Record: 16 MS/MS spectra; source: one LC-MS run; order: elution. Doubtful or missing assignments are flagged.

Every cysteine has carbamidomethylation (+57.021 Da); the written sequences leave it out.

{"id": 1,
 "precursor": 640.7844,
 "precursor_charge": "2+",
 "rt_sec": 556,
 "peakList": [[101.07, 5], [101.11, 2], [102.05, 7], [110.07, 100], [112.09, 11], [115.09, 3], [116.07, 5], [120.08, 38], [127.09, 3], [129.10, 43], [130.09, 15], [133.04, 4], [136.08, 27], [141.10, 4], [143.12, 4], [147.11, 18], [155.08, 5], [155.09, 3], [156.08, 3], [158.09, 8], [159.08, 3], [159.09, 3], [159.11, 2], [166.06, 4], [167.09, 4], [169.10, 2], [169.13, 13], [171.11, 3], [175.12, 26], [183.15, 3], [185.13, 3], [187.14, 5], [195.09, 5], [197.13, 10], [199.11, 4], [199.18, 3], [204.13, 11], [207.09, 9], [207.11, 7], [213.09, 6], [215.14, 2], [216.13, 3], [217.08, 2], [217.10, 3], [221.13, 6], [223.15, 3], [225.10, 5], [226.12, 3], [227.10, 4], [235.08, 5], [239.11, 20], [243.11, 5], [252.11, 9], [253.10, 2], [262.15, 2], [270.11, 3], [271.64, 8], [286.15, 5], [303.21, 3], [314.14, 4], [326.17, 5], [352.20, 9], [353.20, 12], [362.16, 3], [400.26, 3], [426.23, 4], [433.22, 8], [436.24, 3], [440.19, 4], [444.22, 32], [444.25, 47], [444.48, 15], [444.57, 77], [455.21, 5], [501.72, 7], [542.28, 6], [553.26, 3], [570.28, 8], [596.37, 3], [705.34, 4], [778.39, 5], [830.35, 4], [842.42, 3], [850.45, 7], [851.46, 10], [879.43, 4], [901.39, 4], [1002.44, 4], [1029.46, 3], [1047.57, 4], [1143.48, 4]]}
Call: HNQAYCAFGGR, probability 60%
Peak identities: Imm-Q 101.07 | Imm-H 110.07 | Imm-R-NH3 112.09 | Imm-F 120.08 | Imm-C(cam) 133.04 | Imm-Y 136.08 | y1-NH3 158.09 | y1 175.12 | b2-NH3 235.08 | b2 252.11 | int NQA 314.14 | b3-H2O 362.16 | y4 436.24 | y7 830.35 | y8 901.39 | y9 1029.46 | y10 1143.48

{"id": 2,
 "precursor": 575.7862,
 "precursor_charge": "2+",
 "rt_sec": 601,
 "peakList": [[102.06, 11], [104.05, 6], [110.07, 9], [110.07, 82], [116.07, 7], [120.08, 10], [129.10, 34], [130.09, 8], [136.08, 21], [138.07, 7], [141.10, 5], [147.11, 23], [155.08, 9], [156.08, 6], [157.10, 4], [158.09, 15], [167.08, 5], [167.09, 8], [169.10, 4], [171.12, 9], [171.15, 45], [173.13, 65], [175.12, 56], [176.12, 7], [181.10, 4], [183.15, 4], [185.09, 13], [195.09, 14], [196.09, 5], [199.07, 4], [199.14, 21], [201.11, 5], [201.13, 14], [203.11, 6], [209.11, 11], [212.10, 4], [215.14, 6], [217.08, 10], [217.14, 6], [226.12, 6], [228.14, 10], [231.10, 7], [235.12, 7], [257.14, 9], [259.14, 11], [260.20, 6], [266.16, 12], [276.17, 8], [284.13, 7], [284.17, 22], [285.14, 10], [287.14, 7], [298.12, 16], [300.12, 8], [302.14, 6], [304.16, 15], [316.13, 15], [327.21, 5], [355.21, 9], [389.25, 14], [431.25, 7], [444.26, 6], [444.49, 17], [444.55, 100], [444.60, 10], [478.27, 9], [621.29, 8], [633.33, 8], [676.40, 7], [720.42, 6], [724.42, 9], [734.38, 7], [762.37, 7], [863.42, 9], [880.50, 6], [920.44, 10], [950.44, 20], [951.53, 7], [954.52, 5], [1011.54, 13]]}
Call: SISTEEDLTR, probability 90%
Peak identities: Imm-E 102.06 | y1-NH3 158.09 | a2 173.13 | y1 175.12 | y1 M+1 176.12 | b2 201.13 | y2-NH3 259.14 | y2 276.17 | y3 389.25 | y5 633.33 | y6 762.37 | y7 863.42 | y8 950.44

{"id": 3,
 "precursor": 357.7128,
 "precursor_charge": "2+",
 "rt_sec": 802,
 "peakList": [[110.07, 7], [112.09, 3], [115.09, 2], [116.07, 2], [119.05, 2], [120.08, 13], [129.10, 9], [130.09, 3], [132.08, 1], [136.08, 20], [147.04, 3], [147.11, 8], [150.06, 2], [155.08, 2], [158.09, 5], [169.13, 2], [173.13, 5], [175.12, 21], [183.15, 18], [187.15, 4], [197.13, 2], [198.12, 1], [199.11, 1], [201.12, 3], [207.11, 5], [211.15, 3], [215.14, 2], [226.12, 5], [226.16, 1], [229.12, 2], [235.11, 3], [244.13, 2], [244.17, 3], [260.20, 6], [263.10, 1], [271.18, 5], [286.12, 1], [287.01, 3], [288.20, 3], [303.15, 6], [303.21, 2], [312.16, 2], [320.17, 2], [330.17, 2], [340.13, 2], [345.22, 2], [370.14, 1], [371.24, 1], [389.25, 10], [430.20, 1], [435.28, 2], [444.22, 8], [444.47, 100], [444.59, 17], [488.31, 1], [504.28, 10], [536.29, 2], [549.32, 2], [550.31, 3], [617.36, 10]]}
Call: not identified

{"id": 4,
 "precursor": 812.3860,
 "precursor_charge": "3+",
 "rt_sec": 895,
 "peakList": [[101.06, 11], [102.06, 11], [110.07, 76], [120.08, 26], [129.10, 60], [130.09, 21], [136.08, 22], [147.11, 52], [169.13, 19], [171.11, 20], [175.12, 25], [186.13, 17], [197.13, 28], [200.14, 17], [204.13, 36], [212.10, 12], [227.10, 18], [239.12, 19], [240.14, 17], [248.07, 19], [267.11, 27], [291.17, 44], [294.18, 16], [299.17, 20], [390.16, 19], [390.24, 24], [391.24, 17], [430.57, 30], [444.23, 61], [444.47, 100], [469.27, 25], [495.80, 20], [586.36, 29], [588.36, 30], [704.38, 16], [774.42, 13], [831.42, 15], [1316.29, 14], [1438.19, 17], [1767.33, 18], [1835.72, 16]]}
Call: unidentified

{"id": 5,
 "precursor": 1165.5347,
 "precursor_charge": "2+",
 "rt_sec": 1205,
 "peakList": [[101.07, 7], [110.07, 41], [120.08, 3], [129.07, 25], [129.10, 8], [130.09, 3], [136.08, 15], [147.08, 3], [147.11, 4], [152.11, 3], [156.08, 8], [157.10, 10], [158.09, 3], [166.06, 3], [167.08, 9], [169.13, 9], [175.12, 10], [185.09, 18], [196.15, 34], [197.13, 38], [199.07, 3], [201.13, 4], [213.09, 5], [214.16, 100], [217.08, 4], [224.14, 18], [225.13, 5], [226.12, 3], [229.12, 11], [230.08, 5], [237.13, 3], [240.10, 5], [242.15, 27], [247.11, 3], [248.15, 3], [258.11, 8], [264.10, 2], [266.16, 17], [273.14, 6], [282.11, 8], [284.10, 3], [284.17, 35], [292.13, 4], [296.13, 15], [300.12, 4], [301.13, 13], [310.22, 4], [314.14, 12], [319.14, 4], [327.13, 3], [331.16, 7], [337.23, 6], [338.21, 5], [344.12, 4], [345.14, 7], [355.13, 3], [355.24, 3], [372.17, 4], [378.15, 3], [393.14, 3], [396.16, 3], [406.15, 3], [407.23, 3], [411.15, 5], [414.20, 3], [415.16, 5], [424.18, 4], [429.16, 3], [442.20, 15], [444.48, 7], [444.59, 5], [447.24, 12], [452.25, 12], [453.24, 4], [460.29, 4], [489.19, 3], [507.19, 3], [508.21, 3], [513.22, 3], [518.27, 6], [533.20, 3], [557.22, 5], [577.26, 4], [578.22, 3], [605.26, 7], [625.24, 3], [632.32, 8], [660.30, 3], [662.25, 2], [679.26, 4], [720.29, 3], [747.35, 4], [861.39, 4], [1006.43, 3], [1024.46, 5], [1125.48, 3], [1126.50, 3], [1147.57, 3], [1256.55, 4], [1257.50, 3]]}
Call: QIIDPSEQYMTYNDNAYHK, probability 99%
Peak identities: a1 101.07 | Imm-H 110.07 | y1-H2O 129.10 | y1-NH3 130.09 | Imm-Y 136.08 | y1 147.11 | int PS-CO 157.10 | int PS-H2O 167.08 | int PS 185.09 | int SE-H2O 199.07 | int ID-CO 201.13 | int DP 213.09 | a2 214.16 | int SE 217.08 | b2-H2O 224.14 | b2-NH3 225.13 | int ID 229.12 | int ND 230.08 | int EQ-H2O 240.10 | b2 242.15 | int EQ 258.11 | y2-H2O 266.16 | int YH-CO 273.14 | int DPS-H2O 282.11 | y2 284.17 | int QY 292.13 | int PSE-H2O 296.13 | int DPS 300.12 | int YH 301.13 | int PSE 314.14 | int SEQ-H2O 327.13 | b3-H2O 337.23 | b3-NH3 338.21 | int NDN 344.12 | int SEQ 345.14 | b3 355.24 | int AYH 372.17 | int YMT-H2O 378.15 | int YND 393.14 | int YMT 396.16 | int NDNA 415.16 | int DPSE 429.16 | int PSEQ 442.20 | y3 447.24 | b4-H2O 452.25 | b4-NH3 453.24 | int SEQY 508.21 | y4 518.27 | int PSEQY 605.26 | y5 632.32 | y6 747.35 | y7 861.39 | y8 1024.46 | y10 1256.55

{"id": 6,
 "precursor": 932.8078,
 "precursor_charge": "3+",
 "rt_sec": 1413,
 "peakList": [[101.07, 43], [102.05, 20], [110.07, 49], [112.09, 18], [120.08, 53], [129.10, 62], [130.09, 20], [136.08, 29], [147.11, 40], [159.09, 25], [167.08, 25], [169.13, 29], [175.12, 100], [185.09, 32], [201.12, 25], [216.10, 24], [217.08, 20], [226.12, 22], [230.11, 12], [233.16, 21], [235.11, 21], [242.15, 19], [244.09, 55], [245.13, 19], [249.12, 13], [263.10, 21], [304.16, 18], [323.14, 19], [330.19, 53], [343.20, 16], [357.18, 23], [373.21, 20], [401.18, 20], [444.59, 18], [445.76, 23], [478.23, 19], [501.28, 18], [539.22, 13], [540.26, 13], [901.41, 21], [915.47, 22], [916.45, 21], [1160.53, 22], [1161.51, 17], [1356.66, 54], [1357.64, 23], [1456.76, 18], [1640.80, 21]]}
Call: QTQTDIQTLQPSVPVDEVNVHYER, probability 85%
Peak identities: a1 101.07 | Imm-E 102.05 | Imm-H 110.07 | Imm-R-NH3 112.09 | Imm-Y 136.08 | y1 175.12 | b2 230.11 | y2 304.16 | int IQT 343.20 | int DIQ 357.18 | y9 1160.53 | y11 1356.66

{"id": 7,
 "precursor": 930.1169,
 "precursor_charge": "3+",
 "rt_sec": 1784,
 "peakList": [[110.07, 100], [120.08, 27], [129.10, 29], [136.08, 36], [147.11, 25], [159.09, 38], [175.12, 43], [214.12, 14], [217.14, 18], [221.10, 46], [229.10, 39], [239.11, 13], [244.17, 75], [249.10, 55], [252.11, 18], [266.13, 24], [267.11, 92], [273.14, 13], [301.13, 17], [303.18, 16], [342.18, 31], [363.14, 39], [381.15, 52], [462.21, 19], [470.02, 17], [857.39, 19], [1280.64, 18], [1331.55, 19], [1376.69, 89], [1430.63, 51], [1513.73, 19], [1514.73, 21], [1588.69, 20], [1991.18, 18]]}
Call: EHNVQYPMLYHPTNNLFNCIQR, probability 90%
Peak identities: Imm-H 110.07 | Imm-F 120.08 | Imm-Y 136.08 | y1 175.12 | int NV 214.12 | int PM 229.10 | a2 239.11 | b2-H2O 249.10 | int HN 252.11 | b2 267.11 | int YH-CO 273.14 | int YH 301.13 | y2 303.18 | int PML 342.18 | b3-H2O 363.14 | b3 381.15 | b4-H2O 462.21 | y11 1376.69 | y12 1513.73 | y12 M+1 1514.73

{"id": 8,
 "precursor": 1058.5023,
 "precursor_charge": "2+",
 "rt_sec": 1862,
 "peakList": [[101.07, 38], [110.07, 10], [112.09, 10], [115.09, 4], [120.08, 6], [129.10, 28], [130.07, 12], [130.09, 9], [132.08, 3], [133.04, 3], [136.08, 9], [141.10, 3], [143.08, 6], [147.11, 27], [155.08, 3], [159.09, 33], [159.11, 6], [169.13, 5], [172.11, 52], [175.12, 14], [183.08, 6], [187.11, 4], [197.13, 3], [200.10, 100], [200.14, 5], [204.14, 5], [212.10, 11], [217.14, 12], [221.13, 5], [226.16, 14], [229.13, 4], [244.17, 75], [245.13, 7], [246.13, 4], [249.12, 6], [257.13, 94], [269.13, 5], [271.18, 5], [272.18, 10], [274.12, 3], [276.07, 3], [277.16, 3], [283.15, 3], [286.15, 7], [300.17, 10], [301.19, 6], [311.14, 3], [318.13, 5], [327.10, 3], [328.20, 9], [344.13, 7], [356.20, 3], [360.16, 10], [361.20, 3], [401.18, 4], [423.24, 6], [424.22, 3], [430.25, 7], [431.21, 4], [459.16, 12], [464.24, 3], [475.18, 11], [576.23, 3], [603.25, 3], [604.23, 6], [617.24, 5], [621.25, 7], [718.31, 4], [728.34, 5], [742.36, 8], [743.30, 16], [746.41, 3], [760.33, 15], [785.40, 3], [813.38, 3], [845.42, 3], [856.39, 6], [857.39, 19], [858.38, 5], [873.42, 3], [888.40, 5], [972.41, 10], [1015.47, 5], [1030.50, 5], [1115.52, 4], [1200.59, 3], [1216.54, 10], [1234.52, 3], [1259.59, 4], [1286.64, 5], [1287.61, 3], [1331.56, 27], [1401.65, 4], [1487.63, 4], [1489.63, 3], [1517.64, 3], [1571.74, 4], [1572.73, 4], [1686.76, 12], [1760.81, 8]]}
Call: no confident match

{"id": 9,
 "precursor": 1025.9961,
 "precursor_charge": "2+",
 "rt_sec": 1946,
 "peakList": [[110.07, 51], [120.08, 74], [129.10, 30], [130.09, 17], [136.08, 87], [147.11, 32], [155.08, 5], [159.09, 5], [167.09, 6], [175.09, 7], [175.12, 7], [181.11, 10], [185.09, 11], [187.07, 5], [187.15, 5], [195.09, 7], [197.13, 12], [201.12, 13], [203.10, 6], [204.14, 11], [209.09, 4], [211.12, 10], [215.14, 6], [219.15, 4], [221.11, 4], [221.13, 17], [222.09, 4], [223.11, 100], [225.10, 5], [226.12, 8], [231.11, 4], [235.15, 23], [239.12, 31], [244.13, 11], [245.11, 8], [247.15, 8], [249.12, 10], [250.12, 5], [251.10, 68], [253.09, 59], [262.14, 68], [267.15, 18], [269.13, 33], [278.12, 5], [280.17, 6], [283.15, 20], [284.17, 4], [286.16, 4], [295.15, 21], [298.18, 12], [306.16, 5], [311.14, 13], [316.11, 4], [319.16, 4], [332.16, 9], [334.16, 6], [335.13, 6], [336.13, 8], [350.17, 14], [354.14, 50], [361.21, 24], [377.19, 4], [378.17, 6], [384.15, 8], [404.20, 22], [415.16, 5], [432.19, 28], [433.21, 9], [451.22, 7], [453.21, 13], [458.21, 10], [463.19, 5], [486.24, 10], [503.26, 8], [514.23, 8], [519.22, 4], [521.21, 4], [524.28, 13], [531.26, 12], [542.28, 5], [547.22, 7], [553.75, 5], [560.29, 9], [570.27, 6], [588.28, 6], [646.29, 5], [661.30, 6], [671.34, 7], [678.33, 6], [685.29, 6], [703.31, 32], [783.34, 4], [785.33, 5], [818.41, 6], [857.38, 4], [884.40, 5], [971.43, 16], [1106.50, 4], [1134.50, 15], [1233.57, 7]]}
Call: no confident match

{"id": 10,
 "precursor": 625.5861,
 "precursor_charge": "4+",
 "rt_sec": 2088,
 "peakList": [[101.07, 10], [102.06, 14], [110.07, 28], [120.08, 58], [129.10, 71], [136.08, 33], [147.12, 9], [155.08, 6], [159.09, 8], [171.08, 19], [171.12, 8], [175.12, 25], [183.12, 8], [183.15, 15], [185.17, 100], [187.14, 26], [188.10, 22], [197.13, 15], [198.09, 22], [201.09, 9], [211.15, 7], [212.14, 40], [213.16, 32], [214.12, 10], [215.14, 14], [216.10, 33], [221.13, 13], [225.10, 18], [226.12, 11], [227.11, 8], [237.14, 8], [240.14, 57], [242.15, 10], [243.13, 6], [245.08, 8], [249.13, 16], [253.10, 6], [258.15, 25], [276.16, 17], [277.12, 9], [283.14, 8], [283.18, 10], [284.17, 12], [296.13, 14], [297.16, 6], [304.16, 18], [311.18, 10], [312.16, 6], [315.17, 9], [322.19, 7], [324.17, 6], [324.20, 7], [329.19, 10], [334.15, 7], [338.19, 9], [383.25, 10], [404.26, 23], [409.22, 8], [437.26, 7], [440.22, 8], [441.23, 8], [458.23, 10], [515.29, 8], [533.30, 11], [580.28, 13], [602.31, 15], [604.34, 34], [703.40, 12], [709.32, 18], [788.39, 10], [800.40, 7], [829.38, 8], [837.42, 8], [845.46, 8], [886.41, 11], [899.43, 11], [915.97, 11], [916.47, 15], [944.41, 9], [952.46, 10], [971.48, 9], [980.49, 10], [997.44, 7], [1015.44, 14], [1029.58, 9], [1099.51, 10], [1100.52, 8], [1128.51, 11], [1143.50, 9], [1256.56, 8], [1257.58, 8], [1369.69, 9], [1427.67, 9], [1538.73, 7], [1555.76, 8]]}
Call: LVNTLQADADRLEDELVAEKEK, probability 90%
Peak identities: Imm-Q 101.07 | Imm-E 102.06 | y1-H2O 129.10 | y1 147.12 | a2 185.17 | b2 213.16 | y2-H2O 258.15 | y2 276.16 | int VNT-H2O 297.16 | int NTL-H2O 311.18 | int VNT 315.17 | int NTL 329.19 | y3 404.26 | int AEKE 458.23 | y4-H2O 515.29 | y4 533.30 | y5 604.34 | y6 703.40 | y16(2+) 915.97 | y16(2+) M+1 916.47 | y17-NH3(2+) 971.48

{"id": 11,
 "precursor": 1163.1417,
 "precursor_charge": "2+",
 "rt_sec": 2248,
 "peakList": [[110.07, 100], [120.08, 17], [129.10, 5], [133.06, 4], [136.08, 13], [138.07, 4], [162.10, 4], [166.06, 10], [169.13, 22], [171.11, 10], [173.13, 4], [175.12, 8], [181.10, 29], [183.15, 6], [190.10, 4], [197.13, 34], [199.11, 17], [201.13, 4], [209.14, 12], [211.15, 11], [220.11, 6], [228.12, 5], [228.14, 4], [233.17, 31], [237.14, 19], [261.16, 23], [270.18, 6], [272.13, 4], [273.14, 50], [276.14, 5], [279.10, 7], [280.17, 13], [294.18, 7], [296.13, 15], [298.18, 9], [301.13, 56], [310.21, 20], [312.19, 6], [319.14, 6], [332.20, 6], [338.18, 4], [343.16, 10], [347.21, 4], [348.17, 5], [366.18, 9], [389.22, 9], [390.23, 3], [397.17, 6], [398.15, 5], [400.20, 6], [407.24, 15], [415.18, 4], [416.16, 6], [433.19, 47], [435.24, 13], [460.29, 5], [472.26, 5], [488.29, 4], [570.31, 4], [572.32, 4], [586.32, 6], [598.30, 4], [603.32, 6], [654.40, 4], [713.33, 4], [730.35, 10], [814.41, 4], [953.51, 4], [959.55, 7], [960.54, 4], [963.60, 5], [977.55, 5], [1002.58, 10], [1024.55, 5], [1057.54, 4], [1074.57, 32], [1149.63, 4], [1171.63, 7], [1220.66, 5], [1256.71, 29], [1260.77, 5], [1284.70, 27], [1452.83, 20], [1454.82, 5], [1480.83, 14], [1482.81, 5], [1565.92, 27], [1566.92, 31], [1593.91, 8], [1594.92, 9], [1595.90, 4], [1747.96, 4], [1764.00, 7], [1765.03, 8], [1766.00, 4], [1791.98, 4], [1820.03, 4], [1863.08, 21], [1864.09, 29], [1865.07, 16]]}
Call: no confident match

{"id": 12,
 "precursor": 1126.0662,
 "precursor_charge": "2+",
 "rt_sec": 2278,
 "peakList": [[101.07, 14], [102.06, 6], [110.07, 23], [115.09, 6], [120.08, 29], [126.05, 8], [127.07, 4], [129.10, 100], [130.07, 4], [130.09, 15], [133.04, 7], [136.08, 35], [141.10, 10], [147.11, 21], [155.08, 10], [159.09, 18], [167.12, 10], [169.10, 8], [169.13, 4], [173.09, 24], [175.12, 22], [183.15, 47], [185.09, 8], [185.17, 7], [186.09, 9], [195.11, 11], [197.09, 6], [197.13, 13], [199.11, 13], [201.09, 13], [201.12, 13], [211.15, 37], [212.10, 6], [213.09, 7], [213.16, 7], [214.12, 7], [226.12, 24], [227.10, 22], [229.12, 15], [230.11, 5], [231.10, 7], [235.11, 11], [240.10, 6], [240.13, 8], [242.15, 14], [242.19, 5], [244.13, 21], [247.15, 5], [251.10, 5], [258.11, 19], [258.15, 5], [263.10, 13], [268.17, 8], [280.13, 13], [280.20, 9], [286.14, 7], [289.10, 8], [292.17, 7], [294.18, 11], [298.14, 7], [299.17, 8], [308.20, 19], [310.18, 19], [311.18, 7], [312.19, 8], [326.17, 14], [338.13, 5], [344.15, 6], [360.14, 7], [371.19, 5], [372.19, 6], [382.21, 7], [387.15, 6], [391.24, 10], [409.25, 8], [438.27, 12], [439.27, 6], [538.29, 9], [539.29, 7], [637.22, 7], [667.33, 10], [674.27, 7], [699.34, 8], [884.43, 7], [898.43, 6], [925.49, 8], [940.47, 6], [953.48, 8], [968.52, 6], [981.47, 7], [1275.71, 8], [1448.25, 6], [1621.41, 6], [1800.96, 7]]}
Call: unidentified

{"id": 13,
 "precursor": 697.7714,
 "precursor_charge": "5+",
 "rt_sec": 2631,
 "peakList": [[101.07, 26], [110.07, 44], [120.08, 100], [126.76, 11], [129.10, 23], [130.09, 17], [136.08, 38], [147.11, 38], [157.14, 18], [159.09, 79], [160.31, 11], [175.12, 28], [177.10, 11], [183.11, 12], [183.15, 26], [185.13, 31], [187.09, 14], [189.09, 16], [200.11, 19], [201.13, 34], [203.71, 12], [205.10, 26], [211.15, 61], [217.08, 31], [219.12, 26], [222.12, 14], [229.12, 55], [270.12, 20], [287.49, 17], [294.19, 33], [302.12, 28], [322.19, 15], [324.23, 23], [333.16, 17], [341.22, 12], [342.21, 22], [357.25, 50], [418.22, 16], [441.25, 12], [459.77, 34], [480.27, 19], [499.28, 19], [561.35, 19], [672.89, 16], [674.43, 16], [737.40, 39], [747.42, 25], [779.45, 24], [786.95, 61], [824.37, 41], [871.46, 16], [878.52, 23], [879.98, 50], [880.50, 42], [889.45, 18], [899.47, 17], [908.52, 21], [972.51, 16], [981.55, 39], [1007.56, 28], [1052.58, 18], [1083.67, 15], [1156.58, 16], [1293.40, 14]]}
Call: unidentified

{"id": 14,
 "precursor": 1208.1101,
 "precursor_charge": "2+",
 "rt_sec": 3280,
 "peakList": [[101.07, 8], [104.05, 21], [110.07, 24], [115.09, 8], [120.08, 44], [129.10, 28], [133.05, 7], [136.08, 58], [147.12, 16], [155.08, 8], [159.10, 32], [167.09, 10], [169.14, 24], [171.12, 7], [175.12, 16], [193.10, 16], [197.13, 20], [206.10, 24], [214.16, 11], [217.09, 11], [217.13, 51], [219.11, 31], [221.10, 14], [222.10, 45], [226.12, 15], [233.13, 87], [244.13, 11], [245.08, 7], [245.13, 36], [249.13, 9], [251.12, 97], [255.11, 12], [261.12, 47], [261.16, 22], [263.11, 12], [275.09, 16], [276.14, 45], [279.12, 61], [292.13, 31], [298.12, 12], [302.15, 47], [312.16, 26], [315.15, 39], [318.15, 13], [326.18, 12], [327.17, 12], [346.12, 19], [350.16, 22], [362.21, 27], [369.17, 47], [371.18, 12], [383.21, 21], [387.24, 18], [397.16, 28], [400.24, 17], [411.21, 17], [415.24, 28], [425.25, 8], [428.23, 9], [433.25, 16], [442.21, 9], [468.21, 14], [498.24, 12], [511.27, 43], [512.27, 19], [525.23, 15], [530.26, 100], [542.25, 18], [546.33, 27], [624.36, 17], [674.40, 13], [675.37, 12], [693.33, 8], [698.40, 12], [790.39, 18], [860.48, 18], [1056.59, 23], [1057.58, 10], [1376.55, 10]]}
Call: MFAGYPYPFGLDPVWQLATNK, probability 90%
Peak identities: Imm-Q 101.07 | Imm-M 104.05 | Imm-F 120.08 | y1-H2O 129.10 | Imm-Y 136.08 | y1 147.12 | Imm-W 159.10 | y2-NH3 244.13 | a2 251.12 | y2 261.16 | int FAG 276.14 | b2 279.12 | int AGY 292.13 | int PFG 302.15 | int DPV 312.16 | b3 350.16 | y3 362.21 | int PVW 383.21 | y4-H2O 415.24 | int LDPV 425.25 | int WQL 428.23 | y4 433.25 | int DPVW 498.24 | int PVWQ 511.27 | int PFGLD 530.26 | y5 546.33 | int PVWQL 624.36 | y6 674.40 | y7 860.48 | y9 1056.59

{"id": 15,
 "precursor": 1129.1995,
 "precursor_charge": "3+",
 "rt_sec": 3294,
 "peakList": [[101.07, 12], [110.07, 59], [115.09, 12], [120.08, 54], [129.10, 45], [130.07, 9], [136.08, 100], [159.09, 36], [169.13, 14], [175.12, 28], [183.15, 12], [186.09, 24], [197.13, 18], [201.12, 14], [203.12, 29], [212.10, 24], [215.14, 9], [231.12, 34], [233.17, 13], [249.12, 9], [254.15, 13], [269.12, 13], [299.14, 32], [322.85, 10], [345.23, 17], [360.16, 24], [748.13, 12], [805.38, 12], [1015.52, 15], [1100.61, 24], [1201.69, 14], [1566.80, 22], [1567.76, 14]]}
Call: no reliable match

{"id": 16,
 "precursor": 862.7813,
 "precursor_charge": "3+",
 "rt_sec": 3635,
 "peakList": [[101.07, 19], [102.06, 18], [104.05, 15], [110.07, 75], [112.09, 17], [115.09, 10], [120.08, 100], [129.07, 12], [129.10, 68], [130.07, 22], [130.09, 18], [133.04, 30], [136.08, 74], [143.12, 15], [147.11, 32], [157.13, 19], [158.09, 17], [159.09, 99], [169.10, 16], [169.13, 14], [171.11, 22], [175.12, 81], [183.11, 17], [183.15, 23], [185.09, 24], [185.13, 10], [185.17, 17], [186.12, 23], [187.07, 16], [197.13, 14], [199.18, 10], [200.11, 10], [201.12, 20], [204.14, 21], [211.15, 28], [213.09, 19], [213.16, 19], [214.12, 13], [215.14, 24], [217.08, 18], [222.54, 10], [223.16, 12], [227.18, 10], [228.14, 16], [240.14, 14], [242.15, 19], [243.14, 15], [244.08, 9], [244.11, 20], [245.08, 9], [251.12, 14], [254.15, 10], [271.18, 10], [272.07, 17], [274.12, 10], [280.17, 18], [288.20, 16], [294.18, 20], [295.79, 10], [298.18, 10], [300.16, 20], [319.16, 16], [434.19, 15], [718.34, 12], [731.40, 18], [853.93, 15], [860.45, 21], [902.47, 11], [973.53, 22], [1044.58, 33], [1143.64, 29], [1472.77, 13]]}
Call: ADLCSIEDPISEIVAIETENVIR, probability 90%
Peak identities: Imm-E 102.06 | Imm-R-NH3 112.09 | Imm-C(cam) 133.04 | y1-NH3 158.09 | y1 175.12 | b2 187.07 | y2-NH3 271.18 | y2 288.20 | b3 300.16 | y6 731.40 | y7 860.45 | y8 973.53 | y9 1044.58 | y10 1143.64

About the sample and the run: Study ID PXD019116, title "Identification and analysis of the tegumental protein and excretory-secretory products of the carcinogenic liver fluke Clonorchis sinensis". The study's record names Rattus norvegicus and Clonorchis sinensis. The sample: time: adult stage. Protease for the digest: trypsin. The measurements were made on LTQ Orbitrap Elite.